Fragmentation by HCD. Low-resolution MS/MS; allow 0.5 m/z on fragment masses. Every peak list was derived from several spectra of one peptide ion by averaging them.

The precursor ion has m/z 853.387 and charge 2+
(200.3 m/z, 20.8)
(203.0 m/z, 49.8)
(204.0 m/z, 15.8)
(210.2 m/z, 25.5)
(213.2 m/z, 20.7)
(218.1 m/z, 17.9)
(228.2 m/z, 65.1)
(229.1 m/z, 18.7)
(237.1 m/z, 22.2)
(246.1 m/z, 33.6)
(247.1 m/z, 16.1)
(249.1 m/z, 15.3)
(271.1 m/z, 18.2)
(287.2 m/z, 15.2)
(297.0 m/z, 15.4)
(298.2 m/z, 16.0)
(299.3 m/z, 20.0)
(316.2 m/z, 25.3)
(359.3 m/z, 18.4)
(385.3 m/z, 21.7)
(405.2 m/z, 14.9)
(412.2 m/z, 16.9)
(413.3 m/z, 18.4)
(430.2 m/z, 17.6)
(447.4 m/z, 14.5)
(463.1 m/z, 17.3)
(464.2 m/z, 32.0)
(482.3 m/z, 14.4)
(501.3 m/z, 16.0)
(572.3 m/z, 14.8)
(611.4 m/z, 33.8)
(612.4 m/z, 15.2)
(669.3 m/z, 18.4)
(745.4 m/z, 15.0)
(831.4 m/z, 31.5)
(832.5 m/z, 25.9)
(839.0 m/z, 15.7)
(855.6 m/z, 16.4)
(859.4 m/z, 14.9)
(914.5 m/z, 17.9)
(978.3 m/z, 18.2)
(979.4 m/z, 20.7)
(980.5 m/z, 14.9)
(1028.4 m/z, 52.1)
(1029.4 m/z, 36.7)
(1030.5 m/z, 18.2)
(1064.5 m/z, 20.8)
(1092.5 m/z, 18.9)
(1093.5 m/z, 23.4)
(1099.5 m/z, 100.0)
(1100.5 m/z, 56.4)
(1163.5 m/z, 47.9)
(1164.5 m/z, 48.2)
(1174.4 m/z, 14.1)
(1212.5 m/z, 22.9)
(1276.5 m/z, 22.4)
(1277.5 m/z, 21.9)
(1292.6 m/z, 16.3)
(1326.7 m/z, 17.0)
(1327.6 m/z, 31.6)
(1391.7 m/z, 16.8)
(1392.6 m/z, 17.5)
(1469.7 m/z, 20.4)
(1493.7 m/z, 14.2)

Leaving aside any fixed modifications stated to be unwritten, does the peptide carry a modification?
Yes, it has oxidation on M8.

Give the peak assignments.
203.0	b2
1163.5	y10
611.4	y5
464.2	y4
831.4	y7
316.2	b3
1276.5	y11
1277.5	y11 M+1
1092.5	y9
359.3	y3-H2O
413.3	b4-NH3
978.3	y8
914.5	b9-H2O
430.2	b4
412.2	b4-H2O
298.2	b3-H2O
612.4	y5 M+1

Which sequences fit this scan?
AMLNIANM(ox)GYFSSDR (prob. 0.99)

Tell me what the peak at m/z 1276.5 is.
Ion: y11. m/z: 1276.5. Corresponds to the last 11 residues (IANMGYFSSDR), charge 1+.

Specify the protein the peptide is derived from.
Glycogen phosphorylase (glgP, P0AC86), residues 784 to 798.

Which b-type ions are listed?
b2, b3 and b4.

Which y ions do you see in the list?
y4, y5, y7, y8, y9, y10 and y11.